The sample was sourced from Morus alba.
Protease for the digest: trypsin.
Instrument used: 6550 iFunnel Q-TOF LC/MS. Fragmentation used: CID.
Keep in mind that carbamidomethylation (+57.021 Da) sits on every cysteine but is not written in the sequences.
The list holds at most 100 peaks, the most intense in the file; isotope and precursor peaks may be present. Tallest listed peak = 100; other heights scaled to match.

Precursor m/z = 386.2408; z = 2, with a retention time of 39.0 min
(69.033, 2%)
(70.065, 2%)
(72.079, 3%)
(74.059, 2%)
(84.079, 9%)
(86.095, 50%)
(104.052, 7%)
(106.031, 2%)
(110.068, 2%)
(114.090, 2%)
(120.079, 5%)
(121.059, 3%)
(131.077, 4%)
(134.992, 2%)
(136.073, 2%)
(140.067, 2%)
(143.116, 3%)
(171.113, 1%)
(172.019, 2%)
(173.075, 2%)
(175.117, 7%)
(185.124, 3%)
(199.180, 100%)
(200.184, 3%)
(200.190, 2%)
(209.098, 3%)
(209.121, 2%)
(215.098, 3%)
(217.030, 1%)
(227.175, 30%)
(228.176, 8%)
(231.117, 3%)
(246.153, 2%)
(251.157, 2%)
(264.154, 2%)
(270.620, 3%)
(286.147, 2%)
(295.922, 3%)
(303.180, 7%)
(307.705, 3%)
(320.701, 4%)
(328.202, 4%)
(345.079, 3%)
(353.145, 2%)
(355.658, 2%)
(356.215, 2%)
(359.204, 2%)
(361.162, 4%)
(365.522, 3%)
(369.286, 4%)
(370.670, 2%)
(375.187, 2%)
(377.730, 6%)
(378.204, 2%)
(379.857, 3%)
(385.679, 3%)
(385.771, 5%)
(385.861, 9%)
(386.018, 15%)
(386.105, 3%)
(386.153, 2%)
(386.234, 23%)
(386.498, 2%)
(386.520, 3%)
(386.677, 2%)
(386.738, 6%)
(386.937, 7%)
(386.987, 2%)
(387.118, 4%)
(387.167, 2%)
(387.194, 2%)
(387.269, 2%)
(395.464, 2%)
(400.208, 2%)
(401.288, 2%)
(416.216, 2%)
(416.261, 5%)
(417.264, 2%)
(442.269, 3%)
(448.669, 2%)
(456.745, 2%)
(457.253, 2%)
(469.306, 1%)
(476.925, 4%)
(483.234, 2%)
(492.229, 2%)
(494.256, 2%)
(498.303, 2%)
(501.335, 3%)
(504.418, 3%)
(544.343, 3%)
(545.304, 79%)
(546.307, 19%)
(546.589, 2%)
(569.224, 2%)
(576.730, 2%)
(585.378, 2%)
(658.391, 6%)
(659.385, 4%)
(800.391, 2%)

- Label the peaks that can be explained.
  175.117 y1 +R
246.153 y2 +A
303.180 y3 +G
416.261 y4 +I
545.304 y5 +E
658.391 y6 +I
227.175 b2 +LI
356.215 b3 +E
469.306 b4 +I
286.147 y3-NH3
264.154 y5-H2O 2+
199.180 a2
377.730 parent-NH3 2+
143.116 int(IG-CO)
171.113 int(IG)
86.095 immonium L/I
200.184 a2 13C
228.176 b2 13C
417.264 y4 13C
546.307 y5 13C

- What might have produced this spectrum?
  LIEIGAR
Match confidence: confident

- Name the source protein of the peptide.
  pyruvate decarboxylase (L484_006154, W9S7M4, Morus notabilis), residues 37 to 43.